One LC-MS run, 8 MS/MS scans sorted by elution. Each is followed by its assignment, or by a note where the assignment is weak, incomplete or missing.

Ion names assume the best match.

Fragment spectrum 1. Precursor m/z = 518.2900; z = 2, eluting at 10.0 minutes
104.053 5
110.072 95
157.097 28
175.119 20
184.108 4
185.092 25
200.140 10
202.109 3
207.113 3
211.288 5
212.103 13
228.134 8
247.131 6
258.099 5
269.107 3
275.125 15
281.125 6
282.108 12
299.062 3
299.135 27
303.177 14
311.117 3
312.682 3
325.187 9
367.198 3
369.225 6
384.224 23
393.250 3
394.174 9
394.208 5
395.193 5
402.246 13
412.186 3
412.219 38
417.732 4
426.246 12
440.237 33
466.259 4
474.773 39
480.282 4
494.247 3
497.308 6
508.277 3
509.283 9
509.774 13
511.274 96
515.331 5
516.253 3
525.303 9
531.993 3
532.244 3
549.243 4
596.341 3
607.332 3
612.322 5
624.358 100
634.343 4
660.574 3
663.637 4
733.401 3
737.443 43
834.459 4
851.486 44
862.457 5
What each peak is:
y1	175.119
y2	303.177
y3	440.237
y4	511.274
y5	624.358
y5^2	312.682
y6	737.443
y6^2	369.225
y7	851.486
y7^2	426.246
y8^2	474.773
b2	185.092
b3	299.135
b4	412.219
b5	525.303
b6	596.341
b7	733.401
y4-17	494.247
y5-17	607.332
y7-17	834.459
y7-17^2	417.732
y8-17^2	466.259
b3-18	281.125
b3-17	282.108
b4-18	394.208
b4-17	395.193
b5-17	508.277
a2	157.097
a4	384.224
a5	497.308
precursor-18^2	509.283
precursor-17^2	509.774
int PN-28	184.108
int NL-28	200.140
int PN	212.103
int NL	228.134
int PNL	325.187
Imm-H	110.072
Possible sequences: {"SPNLIAHQR": "99%"}
Formula: C44H74N16O13 | Organism: Homo sapiens

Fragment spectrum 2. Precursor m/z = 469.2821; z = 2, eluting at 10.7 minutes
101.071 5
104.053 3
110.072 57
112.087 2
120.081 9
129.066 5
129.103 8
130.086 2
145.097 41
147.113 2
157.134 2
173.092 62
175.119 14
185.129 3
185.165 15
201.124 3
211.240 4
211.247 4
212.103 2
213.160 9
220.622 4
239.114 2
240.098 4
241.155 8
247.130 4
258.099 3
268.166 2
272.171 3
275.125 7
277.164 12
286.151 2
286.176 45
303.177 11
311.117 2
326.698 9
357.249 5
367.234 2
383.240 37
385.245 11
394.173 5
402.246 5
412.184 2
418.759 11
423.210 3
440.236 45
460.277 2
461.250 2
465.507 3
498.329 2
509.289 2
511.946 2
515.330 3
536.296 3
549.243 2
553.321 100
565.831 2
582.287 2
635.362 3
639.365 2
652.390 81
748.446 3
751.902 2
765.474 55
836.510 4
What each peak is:
y1	175.119
y2	303.177
y3	440.236
y4	553.321
y4^2	277.164
y5	652.390
y5^2	326.698
y6	765.474
y6^2	383.240
y7	836.510
y7^2	418.759
b2	173.092
b3	286.176
b4	385.245
b5	498.329
y2-17	286.151
y3-17	423.210
y4-17	536.296
y5-17	635.362
y6-17	748.446
b3-18	268.166
b4-18	367.234
a2	145.097
a4	357.249
precursor-18^2	460.277
int AL-28	157.134
int AL	185.129
int LV-28	185.165
int LV	213.160
Imm-Q	101.071
Imm-H	110.072
Imm-R-17	112.087
Possible sequences: {"TALVIHQR": "99%"}
Formula: C41H72N14O11 | Organism: Homo sapiens

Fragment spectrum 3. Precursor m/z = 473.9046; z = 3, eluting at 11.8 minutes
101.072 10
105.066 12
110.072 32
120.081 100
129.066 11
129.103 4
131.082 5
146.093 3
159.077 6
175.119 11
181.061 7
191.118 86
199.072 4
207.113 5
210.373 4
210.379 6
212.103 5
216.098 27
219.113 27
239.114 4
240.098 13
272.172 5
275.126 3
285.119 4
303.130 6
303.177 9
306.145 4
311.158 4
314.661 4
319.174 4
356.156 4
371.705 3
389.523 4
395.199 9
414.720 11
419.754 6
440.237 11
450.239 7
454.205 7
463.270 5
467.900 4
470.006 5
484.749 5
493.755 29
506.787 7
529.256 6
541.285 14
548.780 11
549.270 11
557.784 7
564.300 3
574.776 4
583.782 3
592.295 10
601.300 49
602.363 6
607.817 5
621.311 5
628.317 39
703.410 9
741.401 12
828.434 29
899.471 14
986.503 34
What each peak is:
y1	175.119
y2	303.177
y3	440.237
y4	541.285
y5	628.317
y5^2	314.661
y6	741.401
y7	828.434
y7^2	414.720
y8	899.471
y8^2	450.239
y9	986.503
y9^2	493.755
y10^2	557.784
y11^2	601.300
b2	219.113
b3	306.145
y9-18^2	484.749
y10-18^2	548.780
y10-17^2	549.270
y11-18^2	592.295
a2	191.118
precursor-18^3	467.900
int SA-28	131.082
int SA	159.077
int SQ	216.098
int TH	239.114
int SQS-18	285.119
int SQS	303.130
int STHQ	454.205
Imm-Q	101.072
Imm-H	110.072
Imm-F	120.081
Possible sequences: {"AFSQSASLSTHQR": "99%"}
Formula: C59H94N20O21 | Organism: Homo sapiens

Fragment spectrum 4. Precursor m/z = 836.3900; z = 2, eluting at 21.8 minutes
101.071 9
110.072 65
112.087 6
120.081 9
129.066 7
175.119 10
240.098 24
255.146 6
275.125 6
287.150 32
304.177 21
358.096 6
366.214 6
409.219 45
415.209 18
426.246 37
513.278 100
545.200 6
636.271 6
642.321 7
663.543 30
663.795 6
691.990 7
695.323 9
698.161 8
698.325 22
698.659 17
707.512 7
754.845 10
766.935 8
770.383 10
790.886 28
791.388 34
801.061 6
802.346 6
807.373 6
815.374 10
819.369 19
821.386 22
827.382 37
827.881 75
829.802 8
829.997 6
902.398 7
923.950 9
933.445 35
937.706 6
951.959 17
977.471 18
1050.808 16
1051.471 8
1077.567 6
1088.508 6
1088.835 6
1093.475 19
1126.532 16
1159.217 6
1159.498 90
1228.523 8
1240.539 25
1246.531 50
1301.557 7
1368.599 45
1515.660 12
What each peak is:
y1	175.119
y4	426.246
y5	513.278
y6	642.321
y7	770.383
y8	933.445
y9	1093.475
y10	1240.539
y11	1368.599
b2	304.177
b6	902.398
b8	1159.498
b9	1246.531
y2-17	255.146
y4-17	409.219
b2-17	287.150
b3-17	415.209
b9-18	1228.523
precursor-18^2	827.382
precursor-17^2	827.881
Imm-Q	101.071
Imm-R-17	112.087
Imm-F	120.081
Possible sequences: {"FRQFC[+57.0215]YQESPGPR": "99%"}
Formula: C74H106N22O21S | Organism: Homo sapiens

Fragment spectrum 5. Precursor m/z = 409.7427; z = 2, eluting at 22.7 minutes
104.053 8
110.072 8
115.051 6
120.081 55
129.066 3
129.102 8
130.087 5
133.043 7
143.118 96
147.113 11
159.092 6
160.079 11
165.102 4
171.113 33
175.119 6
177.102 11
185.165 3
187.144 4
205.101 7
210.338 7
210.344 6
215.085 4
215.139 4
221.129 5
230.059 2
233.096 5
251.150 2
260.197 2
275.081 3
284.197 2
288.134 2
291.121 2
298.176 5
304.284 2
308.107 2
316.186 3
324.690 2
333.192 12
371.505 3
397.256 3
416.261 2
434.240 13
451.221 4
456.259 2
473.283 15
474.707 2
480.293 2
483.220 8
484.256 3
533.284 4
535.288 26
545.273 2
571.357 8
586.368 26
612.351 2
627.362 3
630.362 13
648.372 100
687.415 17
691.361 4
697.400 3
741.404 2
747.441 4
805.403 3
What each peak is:
y1	147.113
y2	333.192
y3	434.240
y4	535.288
y5	648.372
y5^2	324.690
y6	747.441
b2	171.113
b3	284.197
y1-18	129.102
y1-17	130.087
y5-18	630.362
a2	143.118
int LT-28	187.144
int LT	215.139
int TW	288.134
int LTT-18	298.176
int LTT	316.186
Imm-W	159.092
Possible sequences: {"AVLTTWK": "99%"}
Formula: C39H63N9O10 | Organism: Homo sapiens

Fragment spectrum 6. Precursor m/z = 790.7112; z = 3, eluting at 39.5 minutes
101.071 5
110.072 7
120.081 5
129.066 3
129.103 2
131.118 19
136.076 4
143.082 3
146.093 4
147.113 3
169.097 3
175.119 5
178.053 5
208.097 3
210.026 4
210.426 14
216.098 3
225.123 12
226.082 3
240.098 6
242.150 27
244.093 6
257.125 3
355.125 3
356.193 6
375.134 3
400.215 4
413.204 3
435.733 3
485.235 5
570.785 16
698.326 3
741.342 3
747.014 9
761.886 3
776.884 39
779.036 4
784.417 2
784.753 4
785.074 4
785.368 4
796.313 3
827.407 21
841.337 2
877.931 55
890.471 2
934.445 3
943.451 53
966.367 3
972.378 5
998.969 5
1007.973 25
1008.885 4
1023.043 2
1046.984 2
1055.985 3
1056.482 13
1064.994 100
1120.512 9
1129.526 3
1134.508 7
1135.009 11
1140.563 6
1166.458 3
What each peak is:
y1	175.119
y7	890.471
y9	1140.563
y9^2	570.785
y13^2	776.884
y14^2	827.407
y15^2	877.931
y16^2	943.451
y17^2	1007.973
y18^2	1064.994
b2	242.150
b3	356.193
b4	485.235
y16-18^2	934.445
y17-18^2	998.969
y18-18^2	1055.985
y18-17^2	1056.482
y19-17^2	1120.512
b2-17	225.123
int PA	169.097
int NE-28	216.098
int NE-18	226.082
int NE	244.093
int NEM	375.134
int PSLD	413.204
Imm-Q	101.071
Imm-Y	136.076
Possible sequences: {"LQNEMTTPSLDYSMPAPYRR": "90%"}
Formula: C102H160N28O33S2 | Organism: Homo sapiens

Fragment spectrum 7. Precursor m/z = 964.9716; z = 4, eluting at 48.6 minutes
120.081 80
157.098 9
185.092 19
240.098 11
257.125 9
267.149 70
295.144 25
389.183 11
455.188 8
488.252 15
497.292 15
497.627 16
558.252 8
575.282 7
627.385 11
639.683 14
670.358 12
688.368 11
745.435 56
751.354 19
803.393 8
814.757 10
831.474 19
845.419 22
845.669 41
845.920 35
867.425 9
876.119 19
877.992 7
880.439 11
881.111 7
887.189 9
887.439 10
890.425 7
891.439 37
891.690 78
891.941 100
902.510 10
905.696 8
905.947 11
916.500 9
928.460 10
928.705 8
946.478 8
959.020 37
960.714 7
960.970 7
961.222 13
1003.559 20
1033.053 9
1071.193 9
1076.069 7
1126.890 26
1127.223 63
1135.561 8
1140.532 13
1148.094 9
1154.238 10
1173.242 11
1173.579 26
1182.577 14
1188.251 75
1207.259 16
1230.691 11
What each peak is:
y13^2	745.435
y13^3	497.292
y17^2	959.020
y17^3	639.683
y19^2	1076.069
y21^2	1148.094
y24^3	880.439
y31^3	1126.890
y33^3	1188.251
y33^4	891.439
b2	295.144
a2	267.149
precursor-17^4	960.714
Imm-F	120.081
y13^3 iso1	497.627
y33^4 iso1	891.690
y33^4 iso2	891.941
precursor-17^4 iso1	960.970
precursor-17^4 iso2	961.222
y31^3 iso1	1127.223
Possible sequences: {"FFPSPAQEGAWESQGSSFPSQDPVLGLREPARPER": "60%", "other": "40%"}

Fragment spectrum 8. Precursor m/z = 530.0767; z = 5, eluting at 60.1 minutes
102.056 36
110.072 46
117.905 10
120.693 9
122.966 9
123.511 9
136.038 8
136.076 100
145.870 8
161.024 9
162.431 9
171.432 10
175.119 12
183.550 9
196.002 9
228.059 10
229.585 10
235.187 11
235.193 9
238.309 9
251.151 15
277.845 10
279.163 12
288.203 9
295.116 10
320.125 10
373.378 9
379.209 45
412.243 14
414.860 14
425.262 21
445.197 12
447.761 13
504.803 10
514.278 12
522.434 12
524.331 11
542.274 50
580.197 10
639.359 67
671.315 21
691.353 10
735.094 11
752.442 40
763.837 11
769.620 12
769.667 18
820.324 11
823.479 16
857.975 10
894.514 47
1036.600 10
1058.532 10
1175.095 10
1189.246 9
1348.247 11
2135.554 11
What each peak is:
y1	175.119
y3	425.262
y4	524.331
y5	639.359
y6	752.442
y7	823.479
y7^2	412.243
y8	894.514
y8^2	447.761
b2	251.151
b4	379.209
b5	542.274
b6	671.315
b13^2	763.837
a5	514.278
Imm-E	102.056
Imm-H	110.072
Imm-Y	136.076
Possible sequences: {"HLAGYEQQDAHEFLIAALDVLHR": "99%"}
Formula: C119H180N34O35 | Organism: Homo sapiens

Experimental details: Sample from Homo sapiens. Sample details: strain: U2OS; material: cells; method: Q Exactive HF; fraction: F5. Proteins were subjected to digestion with trypsin. The data were collected using HCD fragmentation.